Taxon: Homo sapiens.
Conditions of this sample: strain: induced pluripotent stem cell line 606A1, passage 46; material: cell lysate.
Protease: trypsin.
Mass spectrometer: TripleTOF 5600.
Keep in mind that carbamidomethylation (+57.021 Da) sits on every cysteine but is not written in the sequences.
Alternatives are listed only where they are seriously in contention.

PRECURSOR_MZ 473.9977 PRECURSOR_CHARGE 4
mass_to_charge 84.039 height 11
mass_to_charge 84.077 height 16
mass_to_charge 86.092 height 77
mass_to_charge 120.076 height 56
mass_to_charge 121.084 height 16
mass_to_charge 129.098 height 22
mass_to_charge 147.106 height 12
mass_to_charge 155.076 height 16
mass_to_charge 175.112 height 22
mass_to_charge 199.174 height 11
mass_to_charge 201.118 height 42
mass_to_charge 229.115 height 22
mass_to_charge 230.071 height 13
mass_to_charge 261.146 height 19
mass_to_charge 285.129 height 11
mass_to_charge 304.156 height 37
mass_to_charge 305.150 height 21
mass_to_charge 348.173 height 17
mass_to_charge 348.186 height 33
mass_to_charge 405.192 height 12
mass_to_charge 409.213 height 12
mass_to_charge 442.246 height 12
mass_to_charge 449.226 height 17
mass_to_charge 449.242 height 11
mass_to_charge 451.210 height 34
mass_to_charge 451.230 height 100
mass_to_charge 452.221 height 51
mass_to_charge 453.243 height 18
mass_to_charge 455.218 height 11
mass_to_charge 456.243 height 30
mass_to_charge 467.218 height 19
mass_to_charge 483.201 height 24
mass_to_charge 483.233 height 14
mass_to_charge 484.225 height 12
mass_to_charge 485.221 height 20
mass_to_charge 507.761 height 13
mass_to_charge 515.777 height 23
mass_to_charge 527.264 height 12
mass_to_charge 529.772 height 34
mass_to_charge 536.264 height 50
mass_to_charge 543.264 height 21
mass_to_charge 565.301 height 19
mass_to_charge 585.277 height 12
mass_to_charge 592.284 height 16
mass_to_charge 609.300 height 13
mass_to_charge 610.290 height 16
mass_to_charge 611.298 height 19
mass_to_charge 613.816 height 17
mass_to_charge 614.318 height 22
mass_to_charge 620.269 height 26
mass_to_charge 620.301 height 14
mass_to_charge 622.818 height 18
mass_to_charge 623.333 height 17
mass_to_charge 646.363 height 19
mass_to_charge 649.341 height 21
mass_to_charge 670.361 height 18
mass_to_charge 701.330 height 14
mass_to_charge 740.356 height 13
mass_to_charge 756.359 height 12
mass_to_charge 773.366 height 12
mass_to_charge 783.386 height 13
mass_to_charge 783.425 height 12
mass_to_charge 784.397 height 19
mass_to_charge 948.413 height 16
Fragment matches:
348.186: y4
449.242: y5
453.243: b11 3+
456.243: b7 2+
529.772: b8 2+
536.264: y6
613.816: b10-H2O 2+
614.318: b10-NH3 2+
622.818: b10 2+
646.363: b5
649.341: y7
670.361: b11-H2O 2+
783.425: b6
Matches:
* KQELFHQFVSLSTSGGK 99%
Mods: none
Error: -9.2 ppm
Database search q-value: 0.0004